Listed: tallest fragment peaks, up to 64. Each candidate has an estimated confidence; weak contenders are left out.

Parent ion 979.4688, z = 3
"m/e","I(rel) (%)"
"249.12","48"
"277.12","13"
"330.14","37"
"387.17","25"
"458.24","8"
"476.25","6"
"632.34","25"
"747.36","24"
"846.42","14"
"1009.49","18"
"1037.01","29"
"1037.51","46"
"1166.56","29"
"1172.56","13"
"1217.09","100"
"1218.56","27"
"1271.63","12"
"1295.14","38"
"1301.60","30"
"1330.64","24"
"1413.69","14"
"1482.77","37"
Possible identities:
  EFAGVTC[+57.0215]VSTLQDKVEYYVDQTIDR - 0.90
Molecular formula: C128H198N32O45S
Theoretical neutral mass: 2935.3910 Da
Cleavages seen: 11 of 24
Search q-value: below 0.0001
Protein: Phospholipid/glycerol acyltransferase domain-containing protein (PP_0756, Q88PU2)
Protein positions: 94-118
Residues whose order the peaks leave open: E1-F2, G4-T6, C7-V8, S9-V15, T22-R25
Assignments: 249.12: a_2 | 277.12: b_2 | 330.14: b_3-18 | 387.17: b_4-18 | 632.34: y_5 | 747.36: y_6 | 846.42: y_7 | 1009.49: y_8 | 1037.01: y_17^2+ | 1037.51: y_17^2+ 13C | 1166.56: y_19^2+ | 1172.56: y_9 | 1217.09: b_21^2+ | 1295.14: y_22^2+ | 1301.60: y_10 | 1330.64: y_23^2+

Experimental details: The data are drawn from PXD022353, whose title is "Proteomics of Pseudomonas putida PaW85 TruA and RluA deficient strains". Taxonomy: Pseudomonas putida KT2440. Experimental condition: strain: PaW85 (KT2440 isogenic); material: whole cells; genotype: truA deletion; medium: M9 glucose + casamino acids; time: mid-log phase. The digesting enzyme was trypsin. Spectra were acquired on LTQ Orbitrap XL.